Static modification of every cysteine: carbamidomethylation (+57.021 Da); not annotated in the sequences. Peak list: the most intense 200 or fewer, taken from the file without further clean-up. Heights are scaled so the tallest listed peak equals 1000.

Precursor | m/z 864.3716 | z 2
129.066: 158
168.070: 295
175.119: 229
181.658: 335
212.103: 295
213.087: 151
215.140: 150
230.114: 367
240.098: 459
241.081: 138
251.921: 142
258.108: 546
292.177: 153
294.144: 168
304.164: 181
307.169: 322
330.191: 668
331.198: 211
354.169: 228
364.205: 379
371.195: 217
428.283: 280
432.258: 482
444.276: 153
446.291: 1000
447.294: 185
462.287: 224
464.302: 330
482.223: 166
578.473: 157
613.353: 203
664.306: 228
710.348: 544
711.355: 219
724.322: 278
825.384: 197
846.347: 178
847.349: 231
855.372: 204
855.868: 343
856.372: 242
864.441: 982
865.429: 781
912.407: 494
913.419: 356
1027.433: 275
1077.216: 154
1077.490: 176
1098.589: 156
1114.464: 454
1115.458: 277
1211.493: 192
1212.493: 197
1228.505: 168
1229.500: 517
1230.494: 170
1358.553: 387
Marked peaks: y3 at 432.258 | y5 at 710.348 | y6 at 825.384 | y7 at 912.407 | y8 at 1027.433 | y9 at 1114.464 | y10 at 1228.505 | b2 at 258.108 | b3 at 371.195 | y10-NH3 at 1211.493 | b2-H2O at 240.098 | b2-NH3 at 241.081 | b3-NH3 at 354.169 | b4-H2O at 482.223 | a2 at 230.114 | prec-H2O(2+) at 855.372 | prec-NH3(2+) at 855.868 | y5+i at 711.355 | prec-NH3(2+)+i at 856.372 | y9+i at 1115.458 | y10-NH3+i at 1212.493
Call: QEIENSDSDYDREK [99%]
Mods: none; Theoretical neutral mass: 1726.7282 Da; Precursor mass error: +0.3 ppm; Matched intensity: 37%; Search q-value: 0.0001; Protein's organism: Mycobacterium tuberculosis

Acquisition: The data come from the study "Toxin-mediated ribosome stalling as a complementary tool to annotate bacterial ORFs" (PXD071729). The specimen is from Mycobacterium tuberculosis H37Rv. The study uses induction of the ribosome-stalling toxin VapC4 in Mycobacterium tuberculosis to find newly synthesized proteins and help annotate open reading frames. A vapC4 expression plasmid was induced (or not) with anhydrotetracycline in a parental strain and a vapBC4 deletion strain, and nascent proteins were labelled and enriched. Digestion: trypsin. MS/MS acquired on Orbitrap Eclipse.